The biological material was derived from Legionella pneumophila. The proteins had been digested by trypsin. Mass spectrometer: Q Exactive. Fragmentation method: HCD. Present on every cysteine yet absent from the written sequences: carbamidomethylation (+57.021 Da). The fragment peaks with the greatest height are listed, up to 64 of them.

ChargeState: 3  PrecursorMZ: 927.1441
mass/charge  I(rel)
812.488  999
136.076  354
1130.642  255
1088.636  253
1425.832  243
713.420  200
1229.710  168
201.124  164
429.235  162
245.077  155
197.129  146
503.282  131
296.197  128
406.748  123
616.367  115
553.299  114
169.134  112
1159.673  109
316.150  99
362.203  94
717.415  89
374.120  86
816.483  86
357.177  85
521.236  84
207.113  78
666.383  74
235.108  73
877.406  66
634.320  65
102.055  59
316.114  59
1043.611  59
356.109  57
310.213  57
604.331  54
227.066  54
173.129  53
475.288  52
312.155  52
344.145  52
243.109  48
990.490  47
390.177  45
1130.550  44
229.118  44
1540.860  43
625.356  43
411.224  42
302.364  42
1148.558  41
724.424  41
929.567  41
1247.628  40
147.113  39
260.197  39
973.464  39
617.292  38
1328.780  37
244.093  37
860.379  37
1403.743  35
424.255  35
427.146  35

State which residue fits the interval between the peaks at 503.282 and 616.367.
The match is leucine or isoleucine (L/I): gap 113.085, residue mass 113.084.

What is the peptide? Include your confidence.
AYTNALNELSAVEDEAYLPVINELK - near certain

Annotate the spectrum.
Imm-E (102.06) | Imm-Y (136.08) | y1 (147.11) | int(PV-CO) (169.13) | int(LS-CO) (173.13) | int(PV) (197.13) | int(LS) (201.12) | a2 (207.11) | int(ED-H2O) (227.07) | int(VE) (229.12) | b2 (235.11) | int(NE) (244.09) | int(ED) (245.08) | y2 (260.20) | int(LPV) (310.21) | int(DEA) (316.11) | int(VED) (344.15) | int(EDE-H2O) (356.11) | int(LNE) (357.18) | int(EDE) (374.12) | y7^2 (406.75) | int(PVIN) (424.26) | y4 (503.28) | b5 (521.24) | int(PVINE) (553.30) | y5 (616.37) | b6-NH3 (617.29) | b6 (634.32) | int(PVINEL) (666.38) | y7 (812.49) | b8-NH3 (860.38) | b8 (877.41) | b9-NH3 (973.46) | b9 (990.49) | y9 (1088.64) | b11-H2O (1130.55) | b11 (1148.56) | y10 (1159.67) | b12 (1247.63) | y12 (1403.74)

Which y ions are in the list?
y1, y2, y4, y5, y7, y9, y10 and y12.